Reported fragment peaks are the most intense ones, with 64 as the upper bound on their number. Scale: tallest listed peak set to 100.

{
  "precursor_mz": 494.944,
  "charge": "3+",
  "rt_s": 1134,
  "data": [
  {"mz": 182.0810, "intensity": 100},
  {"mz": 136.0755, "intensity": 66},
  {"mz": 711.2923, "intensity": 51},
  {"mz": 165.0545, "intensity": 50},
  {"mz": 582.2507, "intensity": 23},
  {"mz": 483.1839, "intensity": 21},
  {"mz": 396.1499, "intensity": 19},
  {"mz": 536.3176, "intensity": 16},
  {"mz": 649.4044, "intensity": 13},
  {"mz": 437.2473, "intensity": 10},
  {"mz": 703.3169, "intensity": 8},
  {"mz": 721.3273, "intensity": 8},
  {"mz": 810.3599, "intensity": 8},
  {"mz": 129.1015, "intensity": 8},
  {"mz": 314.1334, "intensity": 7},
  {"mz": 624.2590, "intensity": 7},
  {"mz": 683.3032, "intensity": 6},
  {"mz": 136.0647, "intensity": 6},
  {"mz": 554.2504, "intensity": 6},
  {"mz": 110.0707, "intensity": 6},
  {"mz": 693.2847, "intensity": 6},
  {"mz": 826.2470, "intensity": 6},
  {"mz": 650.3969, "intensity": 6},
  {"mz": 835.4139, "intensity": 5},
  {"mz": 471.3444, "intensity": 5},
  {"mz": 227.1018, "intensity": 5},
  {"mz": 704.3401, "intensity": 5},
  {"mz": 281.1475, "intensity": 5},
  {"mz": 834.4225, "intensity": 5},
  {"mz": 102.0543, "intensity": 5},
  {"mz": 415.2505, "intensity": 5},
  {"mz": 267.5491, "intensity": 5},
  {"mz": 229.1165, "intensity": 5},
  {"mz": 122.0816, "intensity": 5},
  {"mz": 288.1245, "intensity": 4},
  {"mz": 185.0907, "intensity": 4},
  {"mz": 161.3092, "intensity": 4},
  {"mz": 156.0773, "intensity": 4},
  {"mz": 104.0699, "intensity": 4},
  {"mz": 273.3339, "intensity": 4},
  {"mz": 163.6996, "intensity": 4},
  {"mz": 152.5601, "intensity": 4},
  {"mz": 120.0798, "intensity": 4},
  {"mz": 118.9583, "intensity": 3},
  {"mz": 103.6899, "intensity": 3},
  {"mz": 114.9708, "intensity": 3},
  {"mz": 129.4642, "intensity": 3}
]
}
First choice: KTSESSTILVVRY
Posterior probability: 85%
Mods: none | Calculated monoisotopic mass: 1481.8090 Da | Matched intensity: 41% | Backbone bonds with an ion: 5 of 12 | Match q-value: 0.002 | Order taken from the database: K1-T7, V11-R12
Ion assignments:
imm. E	102.0543
imm. Y	136.0755
y1	182.0810
y3	437.2473
y4	536.3176
y5	649.4044
b7-H2O	703.3169
b7	721.3273
b8	834.4225

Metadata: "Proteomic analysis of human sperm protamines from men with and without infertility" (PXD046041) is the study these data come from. The sample was taken from Homo sapiens. The sample: material: sperm; extract: acid-extracted protamines, gel bands of protamine 1 and 2. The protease used was chymotrypsin. Data acquired on Orbitrap Fusion Lumos.